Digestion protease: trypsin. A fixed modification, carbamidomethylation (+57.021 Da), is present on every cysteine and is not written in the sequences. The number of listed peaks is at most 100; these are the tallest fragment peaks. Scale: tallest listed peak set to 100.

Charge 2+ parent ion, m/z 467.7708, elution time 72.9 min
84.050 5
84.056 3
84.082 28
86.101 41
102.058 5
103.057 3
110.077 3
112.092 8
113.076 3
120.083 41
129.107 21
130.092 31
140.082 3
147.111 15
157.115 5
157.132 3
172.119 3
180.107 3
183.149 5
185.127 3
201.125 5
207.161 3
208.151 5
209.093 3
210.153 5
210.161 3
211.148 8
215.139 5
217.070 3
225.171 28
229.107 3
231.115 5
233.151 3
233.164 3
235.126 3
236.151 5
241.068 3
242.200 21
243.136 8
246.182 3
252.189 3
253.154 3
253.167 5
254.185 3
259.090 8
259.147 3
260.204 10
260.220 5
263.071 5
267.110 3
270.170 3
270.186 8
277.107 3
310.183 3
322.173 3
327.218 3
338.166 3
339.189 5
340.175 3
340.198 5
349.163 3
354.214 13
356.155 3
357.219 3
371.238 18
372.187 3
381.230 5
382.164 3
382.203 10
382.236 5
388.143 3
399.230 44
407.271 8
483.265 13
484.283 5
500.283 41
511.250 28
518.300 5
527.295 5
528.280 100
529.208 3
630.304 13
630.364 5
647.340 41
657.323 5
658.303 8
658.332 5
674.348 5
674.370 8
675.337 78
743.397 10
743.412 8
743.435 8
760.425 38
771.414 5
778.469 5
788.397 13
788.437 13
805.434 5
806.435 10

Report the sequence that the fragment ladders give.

The 2+ precursor ion, m/z 467.7708, has neutral mass 933.527 Da.

We read the y series from the C-terminus, starting from water plus a proton (19.018):
y1 147.111: +128.093 = K
y2 260.204: +113.093 = L/I
y3 407.271: +147.067 = F
Remaining mass between the last y ion and MH+: 527.26 = residues left unassigned

From a start of one proton (1.007), the b ions read from the N-terminal end:
b2 270.186: +269.179 = a gap that may be L/I + R (this step gives no order)
b3 399.230: +129.044 = E
b4 528.280: +129.050 = E
b5 675.337: +147.057 = F
b6 788.437: +113.100 = L/I
Gap from the last b ion to MH+ - H2O: 128.09 = K

Partial sequence: [gap 269.179]EEFLK. Each L may be isoleucine.

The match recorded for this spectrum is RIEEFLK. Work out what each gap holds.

RI accounts for the 269.179 gap (calc. 269.185).
Whole peptide: calculated 933.528 Da, measured 933.527.

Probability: 95%
Peak labels: y1 at 147.111, y2 at 260.204, y3 at 407.271, b2 at 270.186, b3 at 399.230, b4 at 528.280, b5 at 675.337, b5++ at 338.166, b6 at 788.437, y4-H2O at 518.300, y5-H2O at 647.340, y6-H2O at 760.425, b2-H2O at 252.189, b2-NH3 at 253.167, b3-H2O at 381.230, b3-NH3 at 382.203, b4-NH3 at 511.250, b5-H2O at 657.323, b5-NH3 at 658.332, b6-NH3 at 771.414, a1 at 129.107, a2 at 242.200, a3 at 371.238, a4 at 500.283, int(EE) at 259.090, imm(K-NH3) at 84.082, imm(F) at 120.083